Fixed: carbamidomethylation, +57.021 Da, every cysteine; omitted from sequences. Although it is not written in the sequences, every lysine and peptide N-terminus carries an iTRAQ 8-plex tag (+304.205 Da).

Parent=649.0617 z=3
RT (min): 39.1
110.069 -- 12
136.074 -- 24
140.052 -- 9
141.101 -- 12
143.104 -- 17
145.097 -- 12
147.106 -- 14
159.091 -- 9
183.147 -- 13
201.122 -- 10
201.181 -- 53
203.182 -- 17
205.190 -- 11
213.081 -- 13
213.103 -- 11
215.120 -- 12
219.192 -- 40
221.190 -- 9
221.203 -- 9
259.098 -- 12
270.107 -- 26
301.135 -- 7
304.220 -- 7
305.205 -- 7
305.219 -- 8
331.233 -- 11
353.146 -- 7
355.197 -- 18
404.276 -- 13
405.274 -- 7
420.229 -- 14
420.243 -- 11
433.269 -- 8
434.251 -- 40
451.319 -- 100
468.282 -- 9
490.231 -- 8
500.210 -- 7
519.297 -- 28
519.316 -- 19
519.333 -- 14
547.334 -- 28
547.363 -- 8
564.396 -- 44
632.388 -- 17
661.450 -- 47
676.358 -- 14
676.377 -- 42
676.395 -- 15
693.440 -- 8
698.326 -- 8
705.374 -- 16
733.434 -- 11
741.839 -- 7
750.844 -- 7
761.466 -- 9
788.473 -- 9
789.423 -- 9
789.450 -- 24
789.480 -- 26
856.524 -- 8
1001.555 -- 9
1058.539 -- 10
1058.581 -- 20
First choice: EIELPN[+0.9840]GLLPLK, 0.95
Chemical formula: C76[13C]14H153N19[15N]2O25; Calculated mass: 1944.1757 Da; Mass error: -6.4 ppm; Intensity explained: 37%; Bonds covered: 9 of 11; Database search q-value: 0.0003
Interpreted peaks:
- int PN[+0.9840]G, 270.107
- y3++, 331.233
- b1, 434.251
- y1, 451.319
- b2, 547.334
- y2, 564.396
- y3, 661.450
- b3, 676.377
- a4, 761.466
- b4, 789.480
- b6, 1001.555
- b7, 1058.581

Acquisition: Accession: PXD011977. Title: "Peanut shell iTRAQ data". Sample species: Arachis hypogaea. Experimental condition: run type: fraction series; material: shell; extract: high-pH reversed-phase peptide fraction; itraq channels: mixed treatment conditions. The protease used was trypsin. Measured on TripleTOF 5600.